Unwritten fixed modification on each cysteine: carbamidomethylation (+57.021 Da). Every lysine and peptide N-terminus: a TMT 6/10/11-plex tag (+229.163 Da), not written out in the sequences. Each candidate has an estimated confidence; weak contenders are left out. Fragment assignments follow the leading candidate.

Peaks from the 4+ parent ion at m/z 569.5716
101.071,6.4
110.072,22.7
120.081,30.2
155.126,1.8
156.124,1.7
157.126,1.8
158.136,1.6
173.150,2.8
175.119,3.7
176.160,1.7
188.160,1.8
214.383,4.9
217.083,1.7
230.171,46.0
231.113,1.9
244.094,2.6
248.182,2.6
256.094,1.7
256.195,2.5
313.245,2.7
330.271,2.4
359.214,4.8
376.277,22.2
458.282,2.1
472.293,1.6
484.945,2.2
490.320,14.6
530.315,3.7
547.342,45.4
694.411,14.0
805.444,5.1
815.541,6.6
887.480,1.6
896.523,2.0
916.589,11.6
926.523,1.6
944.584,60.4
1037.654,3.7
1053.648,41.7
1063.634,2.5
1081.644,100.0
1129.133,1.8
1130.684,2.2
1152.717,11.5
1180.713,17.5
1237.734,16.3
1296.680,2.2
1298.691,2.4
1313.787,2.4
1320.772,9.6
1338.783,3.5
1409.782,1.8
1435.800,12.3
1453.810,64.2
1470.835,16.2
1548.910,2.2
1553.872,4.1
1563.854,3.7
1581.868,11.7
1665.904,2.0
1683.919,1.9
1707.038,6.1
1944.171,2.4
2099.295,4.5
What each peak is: y1 (376.28); y2 (490.32); y3 (547.34); y4 (694.41); b1 (359.21); b2 (458.28); b3 (815.54); b4 (944.58); b5 (1081.64); b6 (1180.71); b7 (1237.73); b8 (1338.78); b9 (1453.81); b10 (1581.87); y3-NH3 (530.32); y5-NH3 (805.44); b5-H2O (1063.63); b8-H2O (1320.77); b9-H2O (1435.80); b10-H2O (1563.85); a4 (916.59); a5 (1053.65); a6 (1152.72); a10 (1553.87); internal-TD (217.08); internal-DQ (244.09); immonium Q (101.07); immonium H (110.07); immonium F (120.08); cleaved tag (230.17)
Peptide matches: {"EVKEHVGTDQFGNK": "99%"}
Formula: C92[13C]12H166N23[15N]3O30
Error: -0.2 ppm
Matched intensity: 86%
Bonds covered: 13 of 13
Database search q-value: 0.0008
Taxon: Homo sapiens

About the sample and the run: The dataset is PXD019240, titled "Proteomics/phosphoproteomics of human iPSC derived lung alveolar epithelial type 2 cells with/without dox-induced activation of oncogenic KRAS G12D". Sample organism: Homo sapiens. Experimental condition: strain: iPSC line with NKX2-1 GFP and SFTPC tdTomato reporters; material: iPSC-derived alveolar epithelial type 2 cells; genotype: doxycycline-inducible KRAS G12D in AAVS1; extract: whole proteome; tmt mix: doxycycline vs vehicle. Protein digestion was performed with trypsin. Acquisition was done on Q Exactive HF-X. Peaks come from MaxQuant's processed lists, in which most multiply charged fragments are given as 1+.